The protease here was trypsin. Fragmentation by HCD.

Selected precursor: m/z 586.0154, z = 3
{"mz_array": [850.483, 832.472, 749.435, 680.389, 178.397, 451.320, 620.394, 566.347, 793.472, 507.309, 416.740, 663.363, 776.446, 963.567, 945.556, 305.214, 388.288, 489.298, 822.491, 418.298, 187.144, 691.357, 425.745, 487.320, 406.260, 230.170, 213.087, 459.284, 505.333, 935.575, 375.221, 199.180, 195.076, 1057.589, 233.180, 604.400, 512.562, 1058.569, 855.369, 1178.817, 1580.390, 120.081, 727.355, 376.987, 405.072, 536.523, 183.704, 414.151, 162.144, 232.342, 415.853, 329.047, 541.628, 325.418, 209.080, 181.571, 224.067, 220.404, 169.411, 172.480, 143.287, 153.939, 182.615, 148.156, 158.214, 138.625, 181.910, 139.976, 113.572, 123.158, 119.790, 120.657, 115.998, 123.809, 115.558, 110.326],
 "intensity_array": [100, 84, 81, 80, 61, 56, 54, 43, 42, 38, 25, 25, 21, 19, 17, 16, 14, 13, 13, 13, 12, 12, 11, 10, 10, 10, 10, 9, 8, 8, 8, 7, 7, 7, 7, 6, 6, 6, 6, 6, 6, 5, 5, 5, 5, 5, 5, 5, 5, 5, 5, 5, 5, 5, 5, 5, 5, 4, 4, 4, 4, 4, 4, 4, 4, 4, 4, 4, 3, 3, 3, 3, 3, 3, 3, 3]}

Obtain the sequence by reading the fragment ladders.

Converting the precursor at m/z 586.0154 (3+) to neutral mass gives 1755.024 Da.

y series, read from the C-terminus, beginning at water plus a proton (19.018):
y1 451.320: +432.302 = K(+304.21)
y2 566.347: +115.027 = D
y3 680.389: +114.042 = N
y4 793.472: +113.083 = L/I
Mass difference, last y ion to MH+: 962.56 = a stretch of undetermined residues

Start at 1.007 (a proton) and follow the b series from the N-terminus:
b1 406.260: +405.253 = T with the terminal +304.21
b2 507.309: +101.049 = T
b3 620.394: +113.085 = L/I
b4 749.435: +129.041 = E
b5 850.483: +101.048 = T
b6 963.567: +113.084 = L/I

The peptide in the match is (tmtpro)-TTLETILNDK(tmtpro), at 1755.028 Da by calculation. The masses do not tell L from I, so that choice is not read from the ladders.

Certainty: 0.99
Annotated peaks: y1+ 451.320, y2+ 566.347, y3+ 680.389, y4+ 793.472, b1+ 406.260, b2+ 507.309, b3+ 620.394, b4+ 749.435, b5+ 850.483, b6+ 963.567, y3-NH3+ 663.363, y4-NH3+ 776.446, b2-H2O+ 489.298, b5-H2O+ 832.472, b6-H2O+ 945.556, a5+ 822.491, a6+ 935.575, whole tag 305.214